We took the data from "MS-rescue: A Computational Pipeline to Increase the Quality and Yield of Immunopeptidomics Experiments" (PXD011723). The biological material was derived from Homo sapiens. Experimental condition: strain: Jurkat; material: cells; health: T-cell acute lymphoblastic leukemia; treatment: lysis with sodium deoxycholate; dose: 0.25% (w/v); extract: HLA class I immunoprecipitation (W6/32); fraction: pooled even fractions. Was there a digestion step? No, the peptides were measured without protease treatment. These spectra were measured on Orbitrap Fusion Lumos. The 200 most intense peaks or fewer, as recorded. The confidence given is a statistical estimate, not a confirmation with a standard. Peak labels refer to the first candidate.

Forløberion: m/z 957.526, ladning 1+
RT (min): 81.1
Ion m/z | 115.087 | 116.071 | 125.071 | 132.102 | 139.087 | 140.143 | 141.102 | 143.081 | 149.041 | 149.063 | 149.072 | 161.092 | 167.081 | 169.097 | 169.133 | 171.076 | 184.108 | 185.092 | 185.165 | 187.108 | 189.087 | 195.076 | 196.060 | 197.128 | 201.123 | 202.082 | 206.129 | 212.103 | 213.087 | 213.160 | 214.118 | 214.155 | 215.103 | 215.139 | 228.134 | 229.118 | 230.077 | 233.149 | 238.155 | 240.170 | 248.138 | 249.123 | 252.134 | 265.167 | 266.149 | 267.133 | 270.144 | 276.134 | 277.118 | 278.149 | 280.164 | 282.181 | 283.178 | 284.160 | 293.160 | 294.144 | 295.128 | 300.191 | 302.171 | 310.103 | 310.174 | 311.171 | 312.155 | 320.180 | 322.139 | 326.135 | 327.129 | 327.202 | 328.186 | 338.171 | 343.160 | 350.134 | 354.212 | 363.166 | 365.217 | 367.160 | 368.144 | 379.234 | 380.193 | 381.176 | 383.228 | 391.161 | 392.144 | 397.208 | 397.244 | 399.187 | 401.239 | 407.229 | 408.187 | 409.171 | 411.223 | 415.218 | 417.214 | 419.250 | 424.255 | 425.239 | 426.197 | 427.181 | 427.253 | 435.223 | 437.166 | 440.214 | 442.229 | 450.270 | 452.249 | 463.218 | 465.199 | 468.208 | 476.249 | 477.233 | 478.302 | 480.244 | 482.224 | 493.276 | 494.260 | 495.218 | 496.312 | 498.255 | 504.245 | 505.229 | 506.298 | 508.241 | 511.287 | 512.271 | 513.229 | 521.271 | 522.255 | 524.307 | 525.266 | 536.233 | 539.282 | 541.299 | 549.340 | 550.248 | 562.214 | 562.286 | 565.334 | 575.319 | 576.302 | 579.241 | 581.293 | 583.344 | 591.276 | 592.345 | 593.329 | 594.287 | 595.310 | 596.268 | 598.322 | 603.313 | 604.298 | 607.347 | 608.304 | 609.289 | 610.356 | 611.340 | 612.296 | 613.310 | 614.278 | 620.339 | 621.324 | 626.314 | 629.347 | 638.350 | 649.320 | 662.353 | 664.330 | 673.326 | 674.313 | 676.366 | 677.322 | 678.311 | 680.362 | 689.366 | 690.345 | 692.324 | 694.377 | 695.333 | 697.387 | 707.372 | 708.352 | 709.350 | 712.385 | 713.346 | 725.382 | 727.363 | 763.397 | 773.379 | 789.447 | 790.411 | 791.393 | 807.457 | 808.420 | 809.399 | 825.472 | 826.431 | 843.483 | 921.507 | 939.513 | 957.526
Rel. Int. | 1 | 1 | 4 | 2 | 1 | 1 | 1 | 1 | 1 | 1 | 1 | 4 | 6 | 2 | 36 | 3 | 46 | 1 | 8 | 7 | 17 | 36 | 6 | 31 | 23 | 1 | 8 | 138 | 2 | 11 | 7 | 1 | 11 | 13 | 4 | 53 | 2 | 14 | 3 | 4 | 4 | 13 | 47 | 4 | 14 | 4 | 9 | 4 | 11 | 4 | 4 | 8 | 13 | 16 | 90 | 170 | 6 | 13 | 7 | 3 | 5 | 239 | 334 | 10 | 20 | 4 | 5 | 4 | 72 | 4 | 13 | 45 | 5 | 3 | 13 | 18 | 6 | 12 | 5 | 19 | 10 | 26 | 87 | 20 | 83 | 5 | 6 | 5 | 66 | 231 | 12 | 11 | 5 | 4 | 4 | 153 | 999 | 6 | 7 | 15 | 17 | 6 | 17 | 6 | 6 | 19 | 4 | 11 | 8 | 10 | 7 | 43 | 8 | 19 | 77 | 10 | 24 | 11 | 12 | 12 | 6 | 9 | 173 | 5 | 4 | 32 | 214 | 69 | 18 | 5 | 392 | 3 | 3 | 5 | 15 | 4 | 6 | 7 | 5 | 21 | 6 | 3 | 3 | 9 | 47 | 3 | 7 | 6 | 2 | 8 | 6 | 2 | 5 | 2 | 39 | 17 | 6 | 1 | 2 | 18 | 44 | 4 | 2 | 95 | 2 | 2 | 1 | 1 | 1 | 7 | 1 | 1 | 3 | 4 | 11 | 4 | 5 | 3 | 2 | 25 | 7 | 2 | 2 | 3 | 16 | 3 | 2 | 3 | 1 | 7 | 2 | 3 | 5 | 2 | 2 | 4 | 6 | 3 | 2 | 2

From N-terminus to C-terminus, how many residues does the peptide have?
Its length is 9 residues.

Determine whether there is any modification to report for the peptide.
No reportable modification.

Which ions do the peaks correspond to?
y1 (132.102), y2 (233.149), y3 (320.180), y4 (419.250), y8 (843.483), b2 (212.103), b3 (311.171), b4 (426.197), b5 (539.282), b6 (638.350), b7 (725.382), b8 (826.431), y2-H2O (215.139), y3-H2O (302.171), y4-H2O (401.239), y6-H2O (629.347), y8-H2O (825.472), b4-H2O (408.187), b4-NH3 (409.171), b5-H2O (521.271), b5-NH3 (522.255), b6-H2O (620.339), b6-NH3 (621.324), b7-H2O (707.372), b7-NH3 (708.352), b8-H2O (808.420), b8-NH3 (809.399), a2 (184.108), a3 (283.178), a5 (511.287), a6 (610.356), a7 (697.387), parent-H2O (939.513), parent (957.526), internal ST-CO (161.092), internal VS-H2O (169.097), internal PV-CO (169.133), internal ST-H2O (171.076), internal IV-CO (185.165), internal VS (187.108), internal ST (189.087), internal PV (197.128), internal DI-CO (201.123), internal IV (213.160), internal VD (215.103), internal DI (229.118), internal IVS-H2O (282.181), internal IVS (300.191), internal PVD (312.155), internal VDI (328.186), internal DIVS (415.218), internal PVDI (425.239), internal VDIV (427.253), internal PVDIV (524.307), internal PVDIVS (611.340), b7-NH3 isotope (709.350)

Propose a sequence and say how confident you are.
* NPVDIVSTL [very high]

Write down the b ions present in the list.
b2, b3, b4, b5, b6, b7 and b8.

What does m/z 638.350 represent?
It is b6 at m/z 638.350: the first 6 residues (NPVDIV), charge 1+.

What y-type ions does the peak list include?
y1, y2, y3, y4 and y8.

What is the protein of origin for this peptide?
Histone acetyltransferase KAT7 (KAT7, O95251), residues 551 to 559.